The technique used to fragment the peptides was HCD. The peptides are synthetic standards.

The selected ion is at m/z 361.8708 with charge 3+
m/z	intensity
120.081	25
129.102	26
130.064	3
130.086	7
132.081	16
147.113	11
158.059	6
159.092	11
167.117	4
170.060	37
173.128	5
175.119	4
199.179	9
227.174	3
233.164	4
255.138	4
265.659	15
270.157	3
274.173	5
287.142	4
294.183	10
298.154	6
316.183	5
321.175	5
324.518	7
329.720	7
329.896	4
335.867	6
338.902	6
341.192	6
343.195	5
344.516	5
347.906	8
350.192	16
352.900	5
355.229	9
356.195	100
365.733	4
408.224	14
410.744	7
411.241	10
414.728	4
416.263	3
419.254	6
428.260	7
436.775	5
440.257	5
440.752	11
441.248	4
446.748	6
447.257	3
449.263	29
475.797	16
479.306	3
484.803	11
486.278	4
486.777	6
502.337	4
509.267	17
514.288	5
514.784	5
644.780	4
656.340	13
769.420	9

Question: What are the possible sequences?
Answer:
- WKIFTNFK (prob. 99%)

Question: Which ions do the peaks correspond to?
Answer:
y1 +K	147.113
y2 +F	294.183
y3 +N	408.224
y4 +T	509.267
y4 2+	255.138
y5 +F	656.340
y6 +I	769.420
y7 2+ +K	449.263
b3 +WKI	428.260
y1-H2O	129.102
y1-NH3	130.086
y7-H2O 2+	440.257
y7-NH3 2+	440.752
b2-NH3	298.154
b3-NH3	411.241
precursor-NH3 3+	356.195
immonium F	120.081
immonium W	159.092

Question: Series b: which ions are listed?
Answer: b3.

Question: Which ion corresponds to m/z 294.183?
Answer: Ion y2 is the peak at m/z 294.183: the last 2 residues (FK), charge 1+.